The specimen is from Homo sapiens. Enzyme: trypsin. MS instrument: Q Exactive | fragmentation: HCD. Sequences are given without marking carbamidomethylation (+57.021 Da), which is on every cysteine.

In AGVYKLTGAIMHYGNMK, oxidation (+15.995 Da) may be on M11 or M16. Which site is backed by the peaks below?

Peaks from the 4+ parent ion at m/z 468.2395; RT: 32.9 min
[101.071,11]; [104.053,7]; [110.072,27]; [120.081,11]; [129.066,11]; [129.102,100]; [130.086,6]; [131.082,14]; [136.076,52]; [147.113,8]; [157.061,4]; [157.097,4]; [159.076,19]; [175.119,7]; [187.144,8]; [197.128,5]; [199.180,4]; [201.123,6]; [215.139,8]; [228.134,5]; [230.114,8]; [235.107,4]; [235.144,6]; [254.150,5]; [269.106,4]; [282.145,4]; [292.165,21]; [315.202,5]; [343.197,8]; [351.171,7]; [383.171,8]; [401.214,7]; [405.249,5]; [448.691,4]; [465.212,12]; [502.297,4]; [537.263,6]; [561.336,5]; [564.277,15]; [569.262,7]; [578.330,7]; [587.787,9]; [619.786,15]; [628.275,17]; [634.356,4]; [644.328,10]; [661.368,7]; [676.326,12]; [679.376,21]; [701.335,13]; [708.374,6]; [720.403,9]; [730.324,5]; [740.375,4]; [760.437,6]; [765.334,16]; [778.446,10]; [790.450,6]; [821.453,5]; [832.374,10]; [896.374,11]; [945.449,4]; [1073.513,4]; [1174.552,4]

AGVYKLTGAIMHYGNM[Oxidation]K, modified at M16. Ion evidence (y(4)+ at 465.212, y(5)+ at 628.275 and y(6)+ at 765.334) fits M16, not M11.

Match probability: 99%
Marked peaks: 101.071 = a(2)+, 104.053 = imm M, 110.072 = imm H, 129.066 = b(2)+, 129.102 = y(1)-H2O+, 130.086 = y(1)-NH3+, 136.076 = imm Y, 147.113 = y(1)+, 228.134 = b(3)+, 230.114 = internal-TGA, 343.197 = internal-LTGA, 351.171 = y(6)-CH4SO++, 383.171 = y(6)++, 401.214 = y(4)-CH4SO+, 405.249 = internal-YKL, 448.691 = y(7)++, 465.212 = y(4)+, 537.263 = y(10)-CH4SO++, 564.277 = y(5)-CH4SO+, 569.262 = y(10)++, 587.787 = y(11)-CH4SO++, 619.786 = y(11)++, 628.275 = y(5)+, 644.328 = y(12)-CH4SO++, 676.326 = y(12)++, 701.335 = y(6)-CH4SO+, 708.374 = y(13)-CH4SO++, 740.375 = y(13)++, 765.334 = y(6)+, 790.450 = b(8)+, 832.374 = y(7)-CH4SO+, 896.374 = y(7)+, 1073.513 = y(10)-CH4SO+